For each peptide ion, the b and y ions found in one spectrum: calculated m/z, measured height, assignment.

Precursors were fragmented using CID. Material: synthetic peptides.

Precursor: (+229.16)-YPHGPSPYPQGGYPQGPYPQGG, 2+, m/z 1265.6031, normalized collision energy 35
peak_mz=358.172; height=4; ann=y4
peak_mz=393.234; height=6; ann=b1
peak_mz=490.286; height=1; ann=b2
peak_mz=521.235; height=2; ann=y5
peak_mz=618.288; height=7; ann=y6
peak_mz=627.345; height=13; ann=b3
peak_mz=675.310; height=19; ann=y7
peak_mz=684.367; height=12; ann=b4
peak_mz=705.854; height=4; ann=b11^2+
peak_mz=734.365; height=4; ann=b12^2+
peak_mz=781.419; height=5; ann=b5
peak_mz=803.368; height=4; ann=y8
peak_mz=815.896; height=8; ann=b13^2+
peak_mz=864.423; height=4; ann=b14^2+
peak_mz=868.451; height=14; ann=b6
peak_mz=900.421; height=86; ann=y9
peak_mz=928.452; height=19; ann=b15^2+
peak_mz=956.963; height=34; ann=b16^2+
peak_mz=965.504; height=13; ann=b7
peak_mz=1005.489; height=11; ann=b17^2+
peak_mz=1020.964; height=5; ann=y20^2+
peak_mz=1063.484; height=11; ann=y10
peak_mz=1069.490; height=18; ann=y21^2+
peak_mz=1087.021; height=75; ann=b18^2+
peak_mz=1120.506; height=6; ann=y11
peak_mz=1128.568; height=49; ann=b8
peak_mz=1135.547; height=6; ann=b19^2+
peak_mz=1177.527; height=5; ann=y12
peak_mz=1199.576; height=40; ann=b20^2+
peak_mz=1225.620; height=6; ann=b9
peak_mz=1228.087; height=31; ann=b21^2+
peak_mz=1305.586; height=2; ann=y13
peak_mz=1353.679; height=19; ann=b10
peak_mz=1402.639; height=26; ann=y14
peak_mz=1410.700; height=8; ann=b11
peak_mz=1467.722; height=13; ann=b12
peak_mz=1630.785; height=100; ann=b13
peak_mz=1662.755; height=6; ann=y16
peak_mz=1727.838; height=2; ann=b14
peak_mz=1749.787; height=1; ann=y17
peak_mz=1846.839; height=4; ann=y18
peak_mz=1855.896; height=18; ann=b15
peak_mz=1903.861; height=12; ann=y19
peak_mz=1912.918; height=13; ann=b16

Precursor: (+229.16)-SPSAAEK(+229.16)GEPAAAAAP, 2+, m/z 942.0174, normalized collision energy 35
peak_mz=317.202; height=1; ann=b1
peak_mz=568.309; height=1; ann=y7
peak_mz=643.361; height=1; ann=b5
peak_mz=658.367; height=12; ann=b9^2+
peak_mz=706.893; height=4; ann=b10^2+
peak_mz=742.411; height=5; ann=b11^2+
peak_mz=772.404; height=2; ann=b6
peak_mz=777.930; height=19; ann=b12^2+
peak_mz=813.449; height=32; ann=b13^2+
peak_mz=848.967; height=74; ann=b14^2+
peak_mz=884.486; height=100; ann=b15^2+
peak_mz=1111.631; height=2; ann=y10
peak_mz=1129.662; height=1; ann=b7
peak_mz=1315.726; height=7; ann=b9
peak_mz=1566.833; height=2; ann=y15

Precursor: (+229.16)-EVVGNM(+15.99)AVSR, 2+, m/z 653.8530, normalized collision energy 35
peak_mz=359.213; height=100; ann=b1
peak_mz=458.281; height=83; ann=b2
peak_mz=557.350; height=33; ann=b3
peak_mz=614.371; height=83; ann=b4
peak_mz=728.414; height=33; ann=b5
peak_mz=750.356; height=50; ann=y7
peak_mz=849.425; height=50; ann=y8
peak_mz=946.487; height=17; ann=b7
peak_mz=948.493; height=67; ann=y9
peak_mz=1045.555; height=33; ann=b8
peak_mz=1132.587; height=17; ann=b9

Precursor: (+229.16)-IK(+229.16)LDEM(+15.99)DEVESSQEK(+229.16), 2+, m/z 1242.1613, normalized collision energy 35
peak_mz=376.276; height=5; ann=y1
peak_mz=505.318; height=2; ann=y2
peak_mz=633.377; height=10; ann=y3
peak_mz=700.512; height=10; ann=b2
peak_mz=720.409; height=3; ann=y4
peak_mz=774.423; height=1; ann=b9^2+
peak_mz=778.353; height=2; ann=y11^2+
peak_mz=807.441; height=12; ann=y5
peak_mz=813.596; height=7; ann=b3
peak_mz=892.409; height=1; ann=y13^2+
peak_mz=925.977; height=1; ann=b12^2+
peak_mz=928.623; height=74; ann=b4
peak_mz=936.484; height=15; ann=y6
peak_mz=990.006; height=6; ann=b13^2+
peak_mz=1035.552; height=13; ann=y7
peak_mz=1057.666; height=7; ann=b5
peak_mz=1071.038; height=18; ann=y14^2+
peak_mz=1164.595; height=100; ann=y8
peak_mz=1204.701; height=6; ann=b6
peak_mz=1279.621; height=7; ann=y9
peak_mz=1319.728; height=38; ann=b7
peak_mz=1426.657; height=7; ann=y10
peak_mz=1448.771; height=6; ann=b8
peak_mz=1547.839; height=10; ann=b9
peak_mz=1555.699; height=28; ann=y11
peak_mz=1670.726; height=4; ann=y12
peak_mz=1676.882; height=12; ann=b10
peak_mz=1763.914; height=2; ann=b11
peak_mz=1783.811; height=3; ann=y13
peak_mz=1979.004; height=1; ann=b13

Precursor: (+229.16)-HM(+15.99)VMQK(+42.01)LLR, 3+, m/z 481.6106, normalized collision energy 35
peak_mz=175.119; height=9; ann=y1
peak_mz=184.118; height=2; ann=b1^2+
peak_mz=257.636; height=35; ann=b2^2+
peak_mz=286.200; height=2; ann=y4^2+
peak_mz=288.203; height=12; ann=y2
peak_mz=307.170; height=100; ann=b3^2+
peak_mz=350.229; height=7; ann=y5^2+
peak_mz=367.229; height=26; ann=b1
peak_mz=372.690; height=29; ann=b4^2+
peak_mz=401.287; height=19; ann=y3
peak_mz=415.749; height=21; ann=y6^2+
peak_mz=436.720; height=19; ann=b5^2+
peak_mz=465.284; height=7; ann=y7^2+
peak_mz=514.265; height=9; ann=b2
peak_mz=521.772; height=21; ann=b6^2+
peak_mz=571.393; height=27; ann=y4
peak_mz=613.333; height=14; ann=b3
peak_mz=699.451; height=49; ann=y5
peak_mz=744.373; height=3; ann=b4
peak_mz=830.492; height=17; ann=y6
peak_mz=929.560; height=2; ann=y7

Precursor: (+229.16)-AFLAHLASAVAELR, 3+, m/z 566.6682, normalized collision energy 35
peak_mz=288.203; height=15; ann=y2
peak_mz=385.232; height=100; ann=b5^2+
peak_mz=417.246; height=3; ann=y3
peak_mz=441.774; height=58; ann=b6^2+
peak_mz=448.276; height=3; ann=b2
peak_mz=477.292; height=54; ann=b7^2+
peak_mz=488.283; height=11; ann=y4
peak_mz=520.808; height=17; ann=b8^2+
peak_mz=533.804; height=7; ann=y10^2+
peak_mz=556.327; height=3; ann=b9^2+
peak_mz=587.351; height=17; ann=y5
peak_mz=605.861; height=9; ann=b10^2+
peak_mz=632.397; height=48; ann=b4
peak_mz=641.379; height=6; ann=b11^2+
peak_mz=658.388; height=12; ann=y6
peak_mz=705.901; height=22; ann=b12^2+
peak_mz=745.420; height=37; ann=y7
peak_mz=762.443; height=1; ann=b13^2+
peak_mz=769.456; height=8; ann=b5
peak_mz=816.457; height=51; ann=y8
peak_mz=929.541; height=15; ann=y9